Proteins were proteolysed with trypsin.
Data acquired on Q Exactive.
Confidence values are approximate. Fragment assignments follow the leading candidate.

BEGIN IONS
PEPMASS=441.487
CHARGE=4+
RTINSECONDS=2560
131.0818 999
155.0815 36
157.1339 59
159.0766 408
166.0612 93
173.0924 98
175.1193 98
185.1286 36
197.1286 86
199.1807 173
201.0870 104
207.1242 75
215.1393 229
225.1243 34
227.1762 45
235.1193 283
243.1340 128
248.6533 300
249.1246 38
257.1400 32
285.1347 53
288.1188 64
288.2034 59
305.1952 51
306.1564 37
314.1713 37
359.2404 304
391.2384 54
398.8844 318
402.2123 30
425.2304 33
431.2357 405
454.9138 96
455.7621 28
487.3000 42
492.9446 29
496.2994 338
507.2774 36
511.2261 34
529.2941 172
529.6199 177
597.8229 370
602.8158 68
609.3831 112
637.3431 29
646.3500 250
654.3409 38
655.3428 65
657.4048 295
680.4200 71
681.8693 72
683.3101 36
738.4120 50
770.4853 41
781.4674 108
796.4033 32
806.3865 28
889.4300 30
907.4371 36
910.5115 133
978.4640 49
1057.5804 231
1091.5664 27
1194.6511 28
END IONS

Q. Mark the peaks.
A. a2 (131.0818); TA-H2O internal (155.0815); LA-CO internal (157.1339); b2 (159.0766); TA internal (173.0924); y1 (175.1193); LA internal (185.1286); AE internal (201.0870); PH-CO internal (207.1242); EL-CO internal (215.1393); EL-H2O internal (225.1243); PH internal (235.1193); EL internal (243.1340); y4²⁺ (248.6533); HF-CO internal (257.1400); HF internal (285.1347); b3 (288.1188); y2 (288.2034); y5²⁺ (305.1952); APH internal (306.1564); AEL internal (314.1713); y3 (359.2404); y7²⁺ (391.2384); y10³⁺ (398.8844); y11³⁺ (431.2357); y12³⁺ (454.9138); y8²⁺ (455.7621); y4 (496.2994); PHFE internal (511.2261); y9²⁺ (529.2941); y10²⁺ (597.8229); y5 (609.3831); y11-H2O²⁺ (637.3431); y11²⁺ (646.3500); y6 (680.4200); y12²⁺ (681.8693); PHFETA internal (683.3101); y13²⁺ (738.4120); y7 (781.4674); y8 (910.5115); y9 (1057.5804)

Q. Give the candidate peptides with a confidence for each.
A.
#1 SAELAPHFETALHALR	0.99

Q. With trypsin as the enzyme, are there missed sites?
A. No missed cleavages.